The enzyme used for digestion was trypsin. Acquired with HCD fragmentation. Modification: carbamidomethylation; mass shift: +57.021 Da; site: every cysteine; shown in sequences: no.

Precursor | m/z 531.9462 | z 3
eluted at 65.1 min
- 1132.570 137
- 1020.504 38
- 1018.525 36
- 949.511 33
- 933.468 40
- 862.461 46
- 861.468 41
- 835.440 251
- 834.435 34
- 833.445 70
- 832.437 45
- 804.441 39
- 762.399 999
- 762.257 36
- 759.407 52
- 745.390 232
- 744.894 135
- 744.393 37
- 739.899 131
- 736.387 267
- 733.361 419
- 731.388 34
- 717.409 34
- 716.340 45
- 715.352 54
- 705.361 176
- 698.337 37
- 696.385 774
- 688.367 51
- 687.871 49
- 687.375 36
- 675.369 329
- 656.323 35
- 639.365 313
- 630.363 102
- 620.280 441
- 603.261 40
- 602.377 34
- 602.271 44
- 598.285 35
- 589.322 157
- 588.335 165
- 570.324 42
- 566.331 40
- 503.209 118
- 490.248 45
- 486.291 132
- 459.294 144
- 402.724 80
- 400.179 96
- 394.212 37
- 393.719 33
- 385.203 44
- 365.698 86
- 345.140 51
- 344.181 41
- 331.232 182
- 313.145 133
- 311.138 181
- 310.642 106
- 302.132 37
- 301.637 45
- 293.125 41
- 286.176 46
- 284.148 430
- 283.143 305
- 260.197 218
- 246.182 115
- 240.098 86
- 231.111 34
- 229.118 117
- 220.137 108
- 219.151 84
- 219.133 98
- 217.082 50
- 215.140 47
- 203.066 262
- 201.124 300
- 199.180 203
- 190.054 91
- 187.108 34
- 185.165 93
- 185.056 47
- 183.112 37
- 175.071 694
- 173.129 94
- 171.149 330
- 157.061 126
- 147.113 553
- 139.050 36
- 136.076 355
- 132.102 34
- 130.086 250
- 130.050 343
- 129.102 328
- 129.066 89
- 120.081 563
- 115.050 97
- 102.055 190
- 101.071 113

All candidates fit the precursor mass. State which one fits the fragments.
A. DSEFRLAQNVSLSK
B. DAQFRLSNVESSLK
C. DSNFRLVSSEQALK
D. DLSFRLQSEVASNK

DSNFRLVSSEQALK, option C.

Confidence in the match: firm
Interpreted peaks: y1 = 147.11; y2 = 260.20; y3 = 331.23; y4 = 459.29; y5 = 588.34; y6 = 675.37; y7 = 762.40; y8 = 861.47; y11(2+) = 639.37; y12(2+) = 696.39; y13(2+) = 739.90; b2 = 203.07; b5 = 620.28; b5(2+) = 310.64; b6 = 733.36; b7 = 832.44; y1-H2O = 129.10; y1-NH3 = 130.09; y5-H2O = 570.32; y7-H2O = 744.39; y11-H2O(2+) = 630.36; y12-H2O(2+) = 687.38; y12-NH3(2+) = 687.87; y13-NH3(2+) = 731.39; b2-H2O = 185.06; b5-H2O = 602.27; b5-H2O(2+) = 301.64; b5-NH3(2+) = 302.13; b6-H2O = 715.35; b6-NH3 = 716.34; a2 = 175.07; a7 = 804.44; int. VS = 187.11; int. SE = 217.08; int. SEQ = 345.14; Q immonium = 101.07; E immonium = 102.06; F immonium = 120.08; y12-NH3(2+) M+1 = 688.37